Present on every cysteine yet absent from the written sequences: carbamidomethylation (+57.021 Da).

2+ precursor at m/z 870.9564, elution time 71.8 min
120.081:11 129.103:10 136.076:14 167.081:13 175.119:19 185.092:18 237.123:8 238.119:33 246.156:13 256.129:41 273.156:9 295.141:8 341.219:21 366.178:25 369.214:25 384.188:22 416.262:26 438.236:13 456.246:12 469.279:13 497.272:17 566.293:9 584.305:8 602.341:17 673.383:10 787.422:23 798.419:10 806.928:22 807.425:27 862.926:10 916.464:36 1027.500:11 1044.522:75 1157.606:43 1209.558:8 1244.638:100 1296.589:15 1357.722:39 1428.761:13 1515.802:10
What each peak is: 167.081 (int. PS-H2O) | 175.119 (y1+) | 185.092 (int. PS) | 238.119 (int. APS-H2O) | 246.156 (y2+) | 256.129 (int. APS) | 295.141 (b4-H2O+) | 366.178 (b5-H2O+) | 369.214 (int. PSAL) | 384.188 (b5+) | 416.262 (y4+) | 456.246 (int. PSALS) | 469.279 (a6+) | 497.272 (b6+) | 566.293 (b7-H2O+) | 584.305 (b7+) | 602.341 (y5+) | 673.383 (y6+) | 787.422 (y7+) | 798.419 (y15-NH3++) | 806.928 (y15++) | 807.425 (y15++ 13C) | 916.464 (y8+) | 1027.500 (y9-NH3+) | 1044.522 (y9+) | 1157.606 (y10+) | 1244.638 (y11+) | 1357.722 (y12+) | 1428.761 (y13+) | 1515.802 (y14+)
Candidate peptides:
- GAPSALSIQENAWGLAR - 99%
Chemical formula: C76H121N23O24
Bonds covered: 14 of 16
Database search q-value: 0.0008
Protein match: Fructose-bisphosphate aldolase (FBA1, D7FNZ9)
Residues: 192-208
Protein's organism: Ectocarpus siliculosus
Observed mass: 1739.898 Da
Termini: one end was not made by the enzyme

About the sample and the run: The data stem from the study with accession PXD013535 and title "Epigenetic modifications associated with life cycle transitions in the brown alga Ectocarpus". Origin (species): Ectocarpus siliculosus. Recorded for this sample: strain: Ec32; material: histones from isolated nuclei; extract: acid-extracted histones, SDS-PAGE gel band, protease digest. For digestion, trypsin was used. Note that the data were acquired on Q Exactive HF-X with HCD fragmentation.